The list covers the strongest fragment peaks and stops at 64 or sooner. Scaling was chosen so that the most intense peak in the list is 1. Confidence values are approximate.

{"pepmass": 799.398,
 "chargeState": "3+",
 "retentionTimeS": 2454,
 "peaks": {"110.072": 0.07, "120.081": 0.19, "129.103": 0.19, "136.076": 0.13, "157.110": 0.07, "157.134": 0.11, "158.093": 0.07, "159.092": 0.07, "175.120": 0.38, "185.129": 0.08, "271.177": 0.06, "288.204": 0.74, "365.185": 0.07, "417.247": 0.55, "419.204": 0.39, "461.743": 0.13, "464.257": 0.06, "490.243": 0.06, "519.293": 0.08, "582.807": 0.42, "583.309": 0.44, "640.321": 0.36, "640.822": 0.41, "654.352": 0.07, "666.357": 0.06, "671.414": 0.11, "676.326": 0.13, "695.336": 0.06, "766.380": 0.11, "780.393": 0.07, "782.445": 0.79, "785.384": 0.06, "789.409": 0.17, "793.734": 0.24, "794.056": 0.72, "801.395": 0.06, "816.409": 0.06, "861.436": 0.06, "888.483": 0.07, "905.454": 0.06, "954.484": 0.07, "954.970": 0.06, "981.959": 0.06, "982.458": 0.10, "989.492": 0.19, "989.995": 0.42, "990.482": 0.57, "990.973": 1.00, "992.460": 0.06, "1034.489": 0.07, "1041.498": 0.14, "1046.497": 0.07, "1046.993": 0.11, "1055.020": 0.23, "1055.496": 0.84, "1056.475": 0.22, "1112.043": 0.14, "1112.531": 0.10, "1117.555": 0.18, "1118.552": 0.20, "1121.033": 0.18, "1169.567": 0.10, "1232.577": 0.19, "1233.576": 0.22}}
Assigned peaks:
y1 +R: 175.120
y2 +L: 288.204
y3 +E: 417.247
y5 +YD: 695.336
y6 +A: 766.380
y7 2+ +R: 461.743
y9 2+ +LE: 582.807
y10 2+ +D: 640.321
y16 2+: 989.492
b3 +RFD: 419.204
b4 +A: 490.243
b5 +W: 676.326
b6 +I: 789.409
b7 +V: 888.483
b9 +ND: 1117.555
b10 +D: 1232.577
y1-H2O: 157.110
y1-NH3: 158.093
y2-NH3: 271.177
y7-NH3: 905.454
y8-NH3: 1034.489
b16-NH3 2+: 981.959
immonium F: 120.081
immonium Y: 136.076
immonium W: 159.092
y9 2+ M+1: 583.309
y10 2+ M+1: 640.822
b16-NH3 2+ M+1: 982.458
y16 2+ M+1: 989.995
b9 M+1: 1118.552
b10 M+1: 1233.576
Peptide: RFDAWIVNDDLERAYDELR (confident)
Mods: none; Molecular formula: C106H158N30O34; Calculated mass: 2395.1557 Da; Bond coverage: 13 of 18; Residues the ladder does not order: R1-D3, N8-D9, L11-E12, Y15-D16

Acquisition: Species in the dataset: Nitratidesulfovibrio vulgaris str. Hildenborough and Methanococcus maripaludis S2. Recorded for this sample: material: whole cells; medium: CCMA medium, anaerobic, 37 °C; time: stationary phase. Protein digestion was performed with trypsin. Data were collected with HCD fragmentation on Orbitrap Exploris 480.